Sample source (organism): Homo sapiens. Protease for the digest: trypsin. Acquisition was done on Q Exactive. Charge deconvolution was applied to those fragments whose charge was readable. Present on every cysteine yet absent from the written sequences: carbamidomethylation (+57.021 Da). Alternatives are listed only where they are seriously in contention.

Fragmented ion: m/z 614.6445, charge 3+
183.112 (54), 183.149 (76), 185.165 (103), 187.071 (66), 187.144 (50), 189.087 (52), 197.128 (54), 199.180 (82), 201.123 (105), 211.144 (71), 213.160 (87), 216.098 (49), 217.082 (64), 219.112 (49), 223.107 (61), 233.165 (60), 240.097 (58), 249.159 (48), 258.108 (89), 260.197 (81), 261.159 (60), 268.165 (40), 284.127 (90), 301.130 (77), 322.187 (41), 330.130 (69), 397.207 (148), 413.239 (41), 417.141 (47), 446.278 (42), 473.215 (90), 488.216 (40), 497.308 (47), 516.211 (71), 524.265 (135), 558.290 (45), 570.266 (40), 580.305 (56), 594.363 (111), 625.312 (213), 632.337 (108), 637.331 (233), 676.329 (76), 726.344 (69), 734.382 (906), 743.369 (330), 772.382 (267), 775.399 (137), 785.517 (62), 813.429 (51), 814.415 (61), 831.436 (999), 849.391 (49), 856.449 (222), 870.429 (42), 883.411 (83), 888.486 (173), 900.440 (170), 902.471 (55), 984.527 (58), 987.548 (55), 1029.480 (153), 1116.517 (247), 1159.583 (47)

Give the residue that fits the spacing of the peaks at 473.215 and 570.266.
The step is 97.051; proline (P) has residue mass 97.053 and matches it.

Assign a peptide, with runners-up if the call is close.
#1 TAWNPLGEAAPPGELYR - confident, 99%

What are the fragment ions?
240.097 internal GEA-18; 258.108 internal GEA; 268.165 internal PLG; 397.207 internal PLGE; 473.215 b4; 570.266 b5; 580.305 y4; 637.331 y5; 734.382 y6; 813.429 y7-18; 814.415 y7-17; 831.436 y7; 902.471 y8; 1159.583 y11

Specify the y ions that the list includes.
y4, y5, y6, y7, y8 and y11.